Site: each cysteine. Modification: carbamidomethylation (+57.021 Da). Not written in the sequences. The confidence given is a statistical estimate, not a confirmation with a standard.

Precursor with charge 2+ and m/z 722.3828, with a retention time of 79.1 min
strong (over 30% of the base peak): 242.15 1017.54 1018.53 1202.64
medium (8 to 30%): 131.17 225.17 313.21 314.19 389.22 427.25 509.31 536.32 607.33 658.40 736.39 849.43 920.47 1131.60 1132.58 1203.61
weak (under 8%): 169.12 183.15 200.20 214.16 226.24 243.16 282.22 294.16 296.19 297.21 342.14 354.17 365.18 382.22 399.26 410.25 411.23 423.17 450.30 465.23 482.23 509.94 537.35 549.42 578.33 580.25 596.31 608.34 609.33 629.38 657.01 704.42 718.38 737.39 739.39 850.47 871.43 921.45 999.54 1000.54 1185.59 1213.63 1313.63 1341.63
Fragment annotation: {"y(4)": 389.22, "y(5) +F": 536.32, "y(6) +A": 607.33, "y(7) +E": 736.39, "y(8) +L": 849.43, "y(9) +A": 920.47, "y(10) +P": 1017.54, "y(10)²⁺": 509.31, "y(11) +N": 1131.60, "y(12) +A": 1202.64, "b(2) +IQ": 242.15, "b(3) +A": 313.21, "b(4) +N": 427.25, "y(2)-H2O": 200.20, "y(7)-H2O": 718.38, "y(10)-H2O": 999.54, "y(10)-NH3": 1000.54, "y(12)-NH3": 1185.59, "y(13)-NH3": 1313.63, "b(2)-NH3": 225.17, "b(3)-NH3": 296.19, "b(4)-NH3": 410.25, "b(6)-NH3": 578.33, "a(2)": 214.16, "a(4)": 399.26, "y(5)+i": 537.35, "y(6)+i": 608.34, "y(7)+i": 737.39, "y(8)+i": 850.47, "y(9)+i": 921.45, "y(10)+i": 1018.53, "y(11)+i": 1132.58, "y(12)+i": 1203.61}
Best match: IQANPALEAFGNAK
Est. probability: 99%
Runners-up: n/a
Chemical formula: C64H102N18O20; Theoretical neutral mass: 1442.7518 Da; Precursor mass error: -0.5 ppm; Explained intensity: 78%; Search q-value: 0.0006; Observed mass: 1442.751 Da; Residues the ladder does not order: I1-Q2, G11-K14

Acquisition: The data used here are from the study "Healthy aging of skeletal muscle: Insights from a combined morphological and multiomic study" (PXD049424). The sample is from Homo sapiens. Experimental condition: material: skeletal muscle biopsy; clinical group: healthy (no neuromuscular disorder); extract: whole tissue protein lysate, tryptic digest. The enzyme used for digestion was trypsin. How were the spectra acquired? On Orbitrap Fusion Lumos, using HCD. MS2 resolution: low (0.5 m/z tolerance).